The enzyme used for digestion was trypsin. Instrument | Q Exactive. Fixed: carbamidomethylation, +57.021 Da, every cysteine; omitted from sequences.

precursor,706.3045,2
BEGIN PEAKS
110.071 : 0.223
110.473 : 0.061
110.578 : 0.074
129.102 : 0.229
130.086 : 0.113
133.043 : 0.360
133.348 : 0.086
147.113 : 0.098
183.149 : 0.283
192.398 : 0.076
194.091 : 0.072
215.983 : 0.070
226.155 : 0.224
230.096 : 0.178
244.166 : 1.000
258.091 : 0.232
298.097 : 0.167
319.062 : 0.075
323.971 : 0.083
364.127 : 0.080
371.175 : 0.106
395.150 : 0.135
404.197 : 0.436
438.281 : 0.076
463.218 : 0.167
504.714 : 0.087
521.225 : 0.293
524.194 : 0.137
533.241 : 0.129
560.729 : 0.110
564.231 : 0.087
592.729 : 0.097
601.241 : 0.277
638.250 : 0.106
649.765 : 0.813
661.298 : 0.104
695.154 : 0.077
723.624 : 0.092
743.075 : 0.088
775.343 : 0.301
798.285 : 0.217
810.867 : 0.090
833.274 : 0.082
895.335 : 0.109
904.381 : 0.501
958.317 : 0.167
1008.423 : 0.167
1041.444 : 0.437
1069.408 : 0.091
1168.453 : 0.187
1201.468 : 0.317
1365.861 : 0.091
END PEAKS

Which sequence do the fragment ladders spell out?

The precursor m/z of 706.3045 at charge 2+ translates to a neutral mass of 1410.594 Da.

For the y series, read from the C-terminus and start from water plus a proton (19.018):
y1 147.113: +128.095 = K
y2 244.166: +97.053 = P
y3 404.197: +160.031 = C(+57.02)
y4 533.241: +129.044 = E
y5 661.298: +128.057 = Q
y6 775.343: +114.045 = N
y7 904.381: +129.038 = E
y8 1041.444: +137.063 = H
y9 1201.468: +160.024 = C(+57.02)
What remains between the final y ion and the whole peptide (MH+)? 210.13 = possibly L/I + P (order not shown)

The b series goes from the N-terminus, and its starting value is a proton (1.007):
b ion 371.175: +370.168 = a stretch that the mass alone does not identify
b ion 1008.423: +637.248 = a stretch that the mass alone does not identify
b ion 1168.453: +160.030 = C(+57.02)
From the final b ion to the whole peptide (MH+ minus water): 225.14 = possibly K + P (order not shown)

So far the sequence reads [210.13 Da]CHENQECPK, with masses in place of the unread parts.

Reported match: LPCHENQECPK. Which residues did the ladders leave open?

- LP: calculated 210.137, observed 210.13
Peptide mass: 1410.602 Da (calculated).

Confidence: strong, 90%
Peak identities: {"imm(H)": 110.07, "y1-H2O": 129.10, "y1-NH3": 130.09, "imm(C(cam))": 133.04, "y1": 147.11, "a2": 183.15, "y2-H2O": 226.16, "internal PC-CO": 230.10, "y2": 244.17, "internal PC": 258.09, "internal CH": 298.10, "b3": 371.18, "internal PCH": 395.15, "y3": 404.20, "b8 2+": 504.71, "y8 2+": 521.23, "internal PCHE": 524.19, "y4": 533.24, "y9-NH3 2+": 592.73, "y9 2+": 601.24, "y10 2+": 649.77, "y5": 661.30, "y6": 775.34, "y7": 904.38, "b8": 1008.42, "y8": 1041.44, "b9": 1168.45, "y9": 1201.47}